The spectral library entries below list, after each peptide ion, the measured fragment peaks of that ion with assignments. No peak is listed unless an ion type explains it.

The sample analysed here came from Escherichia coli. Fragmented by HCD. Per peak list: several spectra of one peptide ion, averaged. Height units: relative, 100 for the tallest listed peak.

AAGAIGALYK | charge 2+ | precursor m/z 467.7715
84.08 13 imm K-17
86.10 100 imm L/I
115.09 61 a2
129.10 35 y1-18
130.09 28 y1-17
136.08 17 imm Y
143.08 36 b2
147.11 37 y1
200.10 27 b3
243.15 8 a4
271.14 9 b4
310.18 15 y2
405.21 3 int(GALY)
423.26 6 y3
494.30 4 y4
551.32 23 y5
664.40 14 y6
718.42 5 y7-17
735.44 3 y7
792.46 18 y8
P(correct): 99%